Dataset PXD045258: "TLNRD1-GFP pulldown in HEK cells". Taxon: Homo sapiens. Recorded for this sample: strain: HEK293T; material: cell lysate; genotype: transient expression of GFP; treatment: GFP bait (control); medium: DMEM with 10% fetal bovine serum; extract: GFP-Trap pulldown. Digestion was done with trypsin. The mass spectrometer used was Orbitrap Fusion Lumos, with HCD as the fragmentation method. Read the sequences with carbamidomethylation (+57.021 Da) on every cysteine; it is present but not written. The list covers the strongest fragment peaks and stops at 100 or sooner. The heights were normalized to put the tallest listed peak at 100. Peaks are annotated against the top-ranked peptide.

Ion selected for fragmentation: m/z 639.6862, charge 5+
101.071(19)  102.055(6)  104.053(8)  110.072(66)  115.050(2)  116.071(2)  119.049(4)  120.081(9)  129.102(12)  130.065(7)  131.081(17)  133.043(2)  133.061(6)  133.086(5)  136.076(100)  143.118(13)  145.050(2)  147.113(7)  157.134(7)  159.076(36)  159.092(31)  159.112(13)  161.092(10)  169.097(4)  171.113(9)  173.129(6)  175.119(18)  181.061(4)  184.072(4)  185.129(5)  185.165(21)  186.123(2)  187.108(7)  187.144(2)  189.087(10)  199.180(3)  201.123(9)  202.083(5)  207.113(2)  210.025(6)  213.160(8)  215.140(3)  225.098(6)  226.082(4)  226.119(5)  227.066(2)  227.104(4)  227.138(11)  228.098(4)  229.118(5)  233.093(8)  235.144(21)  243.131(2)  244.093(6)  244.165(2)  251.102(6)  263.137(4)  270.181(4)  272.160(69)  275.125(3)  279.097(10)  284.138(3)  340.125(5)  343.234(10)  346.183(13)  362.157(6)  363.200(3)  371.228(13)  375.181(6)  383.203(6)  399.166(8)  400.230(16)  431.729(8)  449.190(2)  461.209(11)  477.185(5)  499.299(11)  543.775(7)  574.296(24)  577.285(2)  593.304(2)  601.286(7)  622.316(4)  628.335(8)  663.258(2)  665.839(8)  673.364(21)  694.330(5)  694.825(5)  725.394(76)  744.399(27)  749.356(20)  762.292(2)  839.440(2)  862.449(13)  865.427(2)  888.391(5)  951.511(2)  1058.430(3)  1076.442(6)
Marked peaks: {"y1": 175.12, "y3": 400.23, "y4": 499.30, "y5": 628.34, "y6": 725.39, "y6²⁺": 363.20, "y7": 862.45, "y7²⁺": 431.73, "y9²⁺": 543.78, "y10²⁺": 601.29, "y11²⁺": 694.33, "b2": 159.08, "b3": 272.16, "b4": 371.23, "y3-NH3": 383.20, "a2": 131.08, "a3": 244.17, "a4": 343.23, "int. GL-CO": 143.12, "int. GL": 171.11, "int. LV-CO": 185.17, "int. EV-CO": 201.12, "int. LV": 213.16, "int. SH": 225.10, "int. PQ": 226.12, "int. PE": 227.10, "int. EV": 229.12, "int. VY-CO": 235.14, "int. DQ": 244.09, "int. YD-CO": 251.10, "int. VY": 263.14, "int. GLV": 270.18, "int. HH": 275.13, "int. YD": 279.10, "int. DSH": 340.13, "int. SHH": 362.16, "int. DSHH": 477.19, "Imm-Q": 101.07, "Imm-E": 102.06, "Imm-M": 104.05, "Imm-H": 110.07, "Imm-C(cam)": 133.04, "Imm-Y": 136.08, "Imm-W": 159.09, "y11²⁺+i": 694.83}
Proposed peptide: TGLVYDQNMM(ox)NHCNLWDSHHPEVPQR, low; or TGLVYDQNM(ox)MNHCNLWDSHHPEVPQR, low
Same sequence; the site is what is uncertain.
Source protein: Protein deacetylase HDAC6 (HDAC6, Q9UBN7)
Residues: 481-506
Protein's organism: Homo sapiens
Precursor neutral mass: 3193.395 Da